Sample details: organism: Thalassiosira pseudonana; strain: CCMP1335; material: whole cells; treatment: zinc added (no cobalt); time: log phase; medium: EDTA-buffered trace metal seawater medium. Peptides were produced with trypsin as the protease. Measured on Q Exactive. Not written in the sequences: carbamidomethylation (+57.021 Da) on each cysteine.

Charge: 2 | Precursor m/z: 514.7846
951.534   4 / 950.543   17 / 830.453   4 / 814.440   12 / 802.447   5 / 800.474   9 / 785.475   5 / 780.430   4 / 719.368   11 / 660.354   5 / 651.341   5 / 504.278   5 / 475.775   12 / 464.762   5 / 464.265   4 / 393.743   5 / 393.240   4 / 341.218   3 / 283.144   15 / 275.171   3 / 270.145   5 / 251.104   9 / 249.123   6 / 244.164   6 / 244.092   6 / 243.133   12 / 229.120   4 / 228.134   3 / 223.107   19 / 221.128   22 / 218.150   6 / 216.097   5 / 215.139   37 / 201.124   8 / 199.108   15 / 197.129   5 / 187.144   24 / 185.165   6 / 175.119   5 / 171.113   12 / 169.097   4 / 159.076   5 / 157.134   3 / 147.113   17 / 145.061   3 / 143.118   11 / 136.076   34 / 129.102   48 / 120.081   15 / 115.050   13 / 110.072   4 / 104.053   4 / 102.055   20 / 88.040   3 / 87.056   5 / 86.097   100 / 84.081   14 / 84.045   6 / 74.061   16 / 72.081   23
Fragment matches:
147.113 y1 +K
218.150 y2 +A
660.354 y6
830.453 y8 +AV
464.265 y9(2+) +P
199.108 b2 +TP
270.145 b3 +A
129.102 y1-18
201.124 y2-17
74.061 a1
171.113 a2
72.081 V immonium
84.045 E-18 immonium
84.081 K-17 immonium
86.097 L/I immonium
102.055 E immonium
Putative peptide: TPAVAELEAK (high, 98%)
Modified residues: none; Formula: C45H77N11O16; Theoretical neutral mass: 1027.5550 Da; Explained intensity: 43%; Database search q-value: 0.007; Observed mass: 1027.555 Da